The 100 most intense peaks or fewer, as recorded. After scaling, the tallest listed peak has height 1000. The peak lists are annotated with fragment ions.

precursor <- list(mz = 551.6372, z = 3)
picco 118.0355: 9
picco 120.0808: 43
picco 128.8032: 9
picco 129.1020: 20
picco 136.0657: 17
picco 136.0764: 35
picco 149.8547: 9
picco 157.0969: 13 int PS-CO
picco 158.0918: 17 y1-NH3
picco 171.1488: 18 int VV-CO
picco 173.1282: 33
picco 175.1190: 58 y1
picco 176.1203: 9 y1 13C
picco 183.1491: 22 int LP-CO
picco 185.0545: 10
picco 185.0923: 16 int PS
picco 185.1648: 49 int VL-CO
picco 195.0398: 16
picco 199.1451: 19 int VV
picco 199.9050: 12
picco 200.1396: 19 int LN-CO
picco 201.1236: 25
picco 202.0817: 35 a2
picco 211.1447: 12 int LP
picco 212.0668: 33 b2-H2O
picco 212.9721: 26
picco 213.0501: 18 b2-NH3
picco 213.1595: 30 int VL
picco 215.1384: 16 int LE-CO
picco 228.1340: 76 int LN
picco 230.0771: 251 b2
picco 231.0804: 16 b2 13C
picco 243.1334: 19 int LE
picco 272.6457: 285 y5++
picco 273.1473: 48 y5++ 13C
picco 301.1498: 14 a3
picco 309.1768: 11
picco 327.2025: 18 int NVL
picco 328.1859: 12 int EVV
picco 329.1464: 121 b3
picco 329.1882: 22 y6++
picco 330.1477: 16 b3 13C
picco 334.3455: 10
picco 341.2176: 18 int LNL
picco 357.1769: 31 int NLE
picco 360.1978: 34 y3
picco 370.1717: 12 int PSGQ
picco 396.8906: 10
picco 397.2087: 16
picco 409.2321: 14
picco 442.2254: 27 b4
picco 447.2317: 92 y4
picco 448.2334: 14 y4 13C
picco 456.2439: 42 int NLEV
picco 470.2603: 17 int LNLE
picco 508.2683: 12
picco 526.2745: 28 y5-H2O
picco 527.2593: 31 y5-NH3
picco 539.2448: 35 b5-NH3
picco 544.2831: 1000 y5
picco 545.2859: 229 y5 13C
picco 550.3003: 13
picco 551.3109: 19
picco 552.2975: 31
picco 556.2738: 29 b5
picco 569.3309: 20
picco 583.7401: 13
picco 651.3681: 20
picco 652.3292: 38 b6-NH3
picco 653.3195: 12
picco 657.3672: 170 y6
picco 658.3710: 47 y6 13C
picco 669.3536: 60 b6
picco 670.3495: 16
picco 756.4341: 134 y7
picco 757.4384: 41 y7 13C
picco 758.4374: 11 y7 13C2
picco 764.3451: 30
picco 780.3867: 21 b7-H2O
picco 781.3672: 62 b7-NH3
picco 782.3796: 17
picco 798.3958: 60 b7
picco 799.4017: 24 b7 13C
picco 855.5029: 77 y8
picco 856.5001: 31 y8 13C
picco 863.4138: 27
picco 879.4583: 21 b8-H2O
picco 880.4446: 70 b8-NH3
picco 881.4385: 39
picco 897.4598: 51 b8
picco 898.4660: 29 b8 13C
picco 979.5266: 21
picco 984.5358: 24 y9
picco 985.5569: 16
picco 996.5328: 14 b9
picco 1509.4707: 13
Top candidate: DNVLNLEVVLPSGQR [confident]
Modified residues: none; Theoretical neutral mass: 1651.8893 Da; Error: +0.3 ppm; Cleavages seen: 12 of 14; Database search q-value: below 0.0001; From protein: Probable D-lactate dehydrogenase, mitochondrial (LDHD, A0AAA9SMC1); Protein's organism: Bos taurus; Measured neutral mass: 1651.890 Da; Stretches of unproven order: D1-N2, G13-Q14

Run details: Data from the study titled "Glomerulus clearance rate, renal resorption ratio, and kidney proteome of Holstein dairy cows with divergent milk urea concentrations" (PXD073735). The sample under study is from Bos taurus. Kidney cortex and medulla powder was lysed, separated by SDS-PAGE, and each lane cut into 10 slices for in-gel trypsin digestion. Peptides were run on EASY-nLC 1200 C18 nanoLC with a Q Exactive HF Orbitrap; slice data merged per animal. Conditions of this sample: strain: German Holstein; material: kidney cortex and medulla; medium: total mixed ration, 15% crude protein. The enzyme used for digestion was trypsin. These spectra were measured on Q Exactive HF.